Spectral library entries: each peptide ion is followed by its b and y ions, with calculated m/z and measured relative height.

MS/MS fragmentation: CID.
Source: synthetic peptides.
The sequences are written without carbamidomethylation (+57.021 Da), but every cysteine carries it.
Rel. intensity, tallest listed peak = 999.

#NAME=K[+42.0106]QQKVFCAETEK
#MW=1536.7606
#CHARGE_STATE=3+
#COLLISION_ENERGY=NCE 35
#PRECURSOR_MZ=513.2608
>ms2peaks
147.113 [10] "y1"
189.105 [20] "y3++"
276.155 [20] "y2"
278.166 [20] "b4++"
289.145 [10] "y5++"
299.171 [320] "b2"
327.700 [250] "b5++"
369.160 [200] "y6++"
377.203 [170] "y3"
401.235 [300] "b6++"
427.230 [130] "b3"
442.695 [470] "y7++"
481.250 [290] "b7++"
492.229 [100] "y8++"
506.246 [150] "y4"
555.325 [250] "b4"
556.276 [190] "y9++"
577.283 [649] "y5"
581.290 [120] "b9++"
620.306 [609] "y10++"
631.814 [60] "b10++"
654.393 [490] "b5"
684.335 [120] "y11++"
696.335 [70] "b11++"
737.313 [999] "y6"
801.462 [150] "b6"
884.382 [549] "y7"
961.492 [50] "b7"
983.450 [70] "y8"
1032.530 [10] "b8"
1161.572 [10] "b9"
$$$$

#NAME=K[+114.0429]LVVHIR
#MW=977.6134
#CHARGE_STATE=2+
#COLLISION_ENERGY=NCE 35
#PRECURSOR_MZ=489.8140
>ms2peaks
175.119 [110] "y1"
288.203 [150] "y2"
312.203 [10] "y5++"
346.216 [10] "b5++"
356.229 [270] "b2"
368.745 [20] "y6++"
402.758 [20] "b6++"
425.262 [500] "y3"
455.298 [470] "b3"
524.330 [739] "y4"
554.366 [210] "b4"
623.399 [999] "y5"
691.425 [130] "b5"
736.483 [130] "y6"
804.509 [150] "b6"
$$$$

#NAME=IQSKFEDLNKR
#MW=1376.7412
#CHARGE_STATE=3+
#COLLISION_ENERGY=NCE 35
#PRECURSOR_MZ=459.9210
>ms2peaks
175.119 [50] "y1"
242.150 [100] "b2"
265.674 [120] "y4++"
303.214 [20] "y2"
323.188 [130] "y5++"
329.182 [20] "b3"
367.198 [40] "b6++"
387.709 [20] "y6++"
417.257 [110] "y3"
424.711 [40] "b7++"
525.291 [90] "y8++"
530.341 [50] "y4"
538.275 [10] "b9++"
568.807 [999] "y9++"
602.322 [20] "b10++"
604.345 [10] "b5"
632.836 [210] "y10++"
645.368 [50] "y5"
733.388 [30] "b6"
774.410 [20] "y6"
848.415 [30] "b7"
921.479 [50] "y7"
$$$$

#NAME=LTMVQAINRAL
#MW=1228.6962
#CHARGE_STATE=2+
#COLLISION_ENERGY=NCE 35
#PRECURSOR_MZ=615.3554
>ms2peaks
203.139 [20] "y2"
215.139 [20] "b2"
329.206 [10] "y6++"
346.180 [20] "b3"
359.240 [80] "y3"
393.235 [10] "y7++"
442.769 [40] "y8++"
445.248 [80] "b4"
473.283 [210] "y4"
508.289 [90] "y9++"
514.289 [639] "b9++"
549.808 [999] "b10++"
558.813 [120] "y10++"
573.307 [100] "b5"
586.367 [200] "y5"
644.344 [70] "b6"
657.404 [180] "y6"
757.428 [80] "b7"
785.463 [220] "y7"
871.471 [40] "b8"
884.531 [70] "y8"
1015.572 [60] "y9"
1027.572 [100] "b9"
1098.609 [30] "b10"
$$$$

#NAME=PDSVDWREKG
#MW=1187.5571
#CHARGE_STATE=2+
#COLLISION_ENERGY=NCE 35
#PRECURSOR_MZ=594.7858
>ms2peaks
204.134 [42] "y2"
213.087 [70] "b2"
300.119 [84] "b3"
333.177 [42] "y3"
338.182 [14] "y5++"
395.696 [56] "y6++"
399.187 [56] "b4"
428.701 [56] "b7++"
445.230 [28] "y7++"
488.746 [436] "y8++"
489.278 [211] "y4"
493.222 [225] "b8++"
514.214 [380] "b5"
546.259 [169] "y9++"
557.270 [999] "b9++"
675.357 [380] "y5"
700.294 [42] "b6"
790.384 [253] "y6"
856.395 [56] "b7"
889.453 [70] "y7"
976.485 [169] "y8"
985.437 [127] "b8"
1091.512 [28] "y9"
$$$$

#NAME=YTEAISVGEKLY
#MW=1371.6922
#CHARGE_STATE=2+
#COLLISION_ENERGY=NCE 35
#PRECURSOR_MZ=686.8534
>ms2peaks
265.118 [90] "b2"
295.165 [170] "y2"
394.161 [50] "b3"
423.260 [180] "y3"
465.198 [230] "b4"
539.774 [160] "b10++"
552.303 [130] "y4"
554.798 [30] "y10++"
578.282 [639] "b5"
596.316 [729] "b11++"
605.322 [20] "y11++"
609.324 [699] "y5"
665.314 [120] "b6"
708.393 [360] "y6"
764.383 [140] "b7"
795.425 [999] "y7"
821.404 [40] "b8"
908.509 [250] "y8"
950.447 [140] "b9"
979.546 [160] "y9"
1078.542 [669] "b10"
1108.589 [180] "y10"
1191.626 [689] "b11"
1209.636 [20] "y11"
$$$$

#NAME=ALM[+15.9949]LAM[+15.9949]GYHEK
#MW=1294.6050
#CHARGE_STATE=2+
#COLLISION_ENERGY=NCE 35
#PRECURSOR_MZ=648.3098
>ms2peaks
185.128 [10] "b2"
276.155 [130] "y2"
317.153 [30] "y5++"
332.164 [300] "b3"
413.214 [290] "y3"
426.189 [10] "y7++"
445.248 [120] "b4"
482.731 [30] "y8++"
510.736 [30] "b9++"
516.285 [230] "b5"
556.249 [999] "y9++"
575.257 [70] "b10++"
576.278 [160] "y4"
612.791 [220] "y10++"
633.299 [519] "y5"
663.320 [110] "b6"
720.342 [50] "b7"
780.334 [480] "y6"
851.372 [599] "y7"
883.405 [130] "b8"
964.456 [519] "y8"
1020.464 [220] "b9"
1111.491 [110] "y9"
1149.507 [150] "b10"
$$$$

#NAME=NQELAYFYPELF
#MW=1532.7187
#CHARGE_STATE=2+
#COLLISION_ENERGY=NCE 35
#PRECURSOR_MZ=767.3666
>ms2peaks
243.109 [156] "b2"
279.170 [117] "y2"
372.151 [39] "b3"
408.213 [91] "y3"
485.235 [143] "b4"
505.266 [895] "y4"
556.273 [311] "b5"
668.329 [986] "y5"
719.336 [415] "b6"
815.397 [519] "y6"
866.404 [506] "b7"
978.461 [506] "y7"
1029.468 [999] "b8"
1049.498 [104] "y8"
1126.520 [26] "b9"
1162.582 [26] "y9"
1255.563 [182] "b10"
1291.625 [26] "y10"
1368.647 [52] "b11"
$$$$

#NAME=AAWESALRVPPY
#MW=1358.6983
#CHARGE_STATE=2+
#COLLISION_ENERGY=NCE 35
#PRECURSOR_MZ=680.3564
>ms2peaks
279.134 [130] "y2"
376.187 [709] "y3"
475.255 [210] "y4"
541.293 [70] "b10++"
545.235 [10] "b5"
589.819 [130] "b11++"
609.319 [50] "y10++"
616.273 [30] "b6"
631.356 [100] "y5"
644.838 [20] "y11++"
729.357 [40] "b7"
744.440 [40] "y6"
815.477 [20] "y7"
885.458 [320] "b8"
902.509 [30] "y8"
984.526 [999] "b9"
1031.552 [10] "y9"
1081.579 [20] "b10"
$$$$

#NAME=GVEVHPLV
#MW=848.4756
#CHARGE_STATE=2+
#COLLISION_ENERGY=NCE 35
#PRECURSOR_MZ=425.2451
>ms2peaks
157.097 [280] "b2"
286.140 [90] "b3"
310.164 [20] "b6++"
328.223 [140] "y3"
347.200 [130] "y6++"
366.706 [80] "b7++"
385.208 [60] "b4"
396.734 [80] "y7++"
465.282 [110] "y4"
522.267 [130] "b5"
564.350 [270] "y5"
693.393 [999] "y6"
732.404 [120] "b7"
$$$$

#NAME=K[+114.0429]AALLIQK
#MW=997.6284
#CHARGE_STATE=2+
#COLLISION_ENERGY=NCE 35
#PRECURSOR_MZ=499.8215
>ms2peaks
147.113 [40] "y1"
251.173 [50] "y4++"
275.171 [160] "y2"
314.182 [280] "b2"
362.739 [10] "b6++"
385.219 [240] "b3"
388.255 [260] "y3"
426.769 [40] "b7++"
611.388 [290] "b5"
614.424 [350] "y5"
685.461 [999] "y6"
724.472 [350] "b6"
756.498 [180] "y7"
852.530 [240] "b7"
$$$$

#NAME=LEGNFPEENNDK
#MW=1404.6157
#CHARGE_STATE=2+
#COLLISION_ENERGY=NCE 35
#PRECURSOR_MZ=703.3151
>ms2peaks
243.134 [50] "b2"
262.140 [10] "y2"
300.155 [10] "b3"
376.183 [20] "y3"
414.198 [40] "b4"
423.185 [20] "y7++"
490.226 [50] "y4"
496.720 [30] "y8++"
561.267 [190] "b5"
582.252 [90] "y10++"
619.268 [50] "y5"
646.773 [40] "y11++"
658.320 [10] "b6"
748.311 [30] "y6"
787.362 [20] "b7"
845.364 [999] "y7"
916.405 [20] "b8"
992.432 [160] "y8"
1106.475 [20] "y9"
1163.496 [200] "y10"
1259.517 [10] "b11"
$$$$

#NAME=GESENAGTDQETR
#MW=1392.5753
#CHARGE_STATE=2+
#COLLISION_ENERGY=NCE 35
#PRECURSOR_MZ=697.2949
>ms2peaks
274.103 [10] "b3"
276.167 [130] "y2"
403.146 [70] "b4"
403.686 [20] "y7++"
405.209 [130] "y3"
496.226 [20] "y9++"
517.189 [40] "b5"
533.268 [140] "y4"
560.747 [30] "y10++"
588.226 [230] "b6"
604.263 [330] "y11++"
645.247 [50] "b7"
648.295 [280] "y5"
668.784 [40] "y12++"
746.295 [40] "b8"
749.342 [180] "y6"
806.364 [999] "y7"
861.322 [110] "b9"
877.401 [290] "y8"
989.381 [40] "b10"
991.444 [350] "y9"
1118.423 [60] "b11"
1120.487 [30] "y10"
1207.519 [30] "y11"
1219.471 [30] "b12"
$$$$